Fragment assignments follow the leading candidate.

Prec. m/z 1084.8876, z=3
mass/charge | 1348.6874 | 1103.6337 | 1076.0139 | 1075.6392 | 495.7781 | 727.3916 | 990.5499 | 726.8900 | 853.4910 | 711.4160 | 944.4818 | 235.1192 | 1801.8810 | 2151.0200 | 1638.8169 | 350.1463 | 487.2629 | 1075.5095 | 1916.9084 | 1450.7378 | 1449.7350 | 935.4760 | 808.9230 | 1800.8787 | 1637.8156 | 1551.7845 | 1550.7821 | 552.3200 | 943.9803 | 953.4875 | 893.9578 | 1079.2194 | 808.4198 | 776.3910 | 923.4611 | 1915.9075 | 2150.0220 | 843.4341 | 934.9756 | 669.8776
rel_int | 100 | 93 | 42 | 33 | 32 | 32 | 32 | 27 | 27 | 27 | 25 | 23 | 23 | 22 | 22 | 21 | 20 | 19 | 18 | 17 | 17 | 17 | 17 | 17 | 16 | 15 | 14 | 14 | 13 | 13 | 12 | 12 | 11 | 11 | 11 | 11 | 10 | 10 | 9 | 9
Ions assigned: 235.1192: internal-PH; 350.1463: internal-PHD; 487.2629: y5; 495.7781: b9^2; 552.3200: b10^2; 711.4160: b6; 726.8900: b13^2; 727.3916: b13^2 13C; 776.3910: y8; 808.4198: b14^2; 808.9230: b14^2 13C; 853.4910: b8; 923.4611: y9; 943.9803: b17-18^2; 944.4818: b17-18^2 13C; 990.5499: b9; 1075.5095: y21^2; 1075.6392: a10; 1076.0139: y21^2 13C; 1079.2194: precursor-17^3; 1103.6337: b10; 1348.6874: y14; 1449.7350: y15; 1450.7378: y15 13C; 1550.7821: y16; 1551.7845: y16 13C; 1637.8156: y17; 1638.8169: y17 13C; 1800.8787: y18; 1801.8810: y18 13C; 1915.9075: y19; 1916.9084: y19 13C; 2150.0220: y21; 2151.0200: y21 13C
Matches:
  RVILNDAAHLPHDYSTTPGGTLFSTTPGGTR [fairly high]
Molecular formula: C142H222N42O46; Monoisotopic mass: 3251.6323 Da; Mass error: +2.7 ppm; Bond coverage: 13 of 30; From protein: Eukaryotic translation initiation factor 4E-binding protein 1 (eif4ebp1, Q6PFS8); Precursor neutral mass: 3251.641 Da; Residues whose order the peaks leave open: R1-D6, P11-H12, P18-L22, S24-T26, P27-R31

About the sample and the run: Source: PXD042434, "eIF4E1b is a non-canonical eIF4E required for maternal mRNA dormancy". Species of origin: Danio rerio. The proteins underwent trypsin digestion. Spectra were acquired by HCD fragmentation.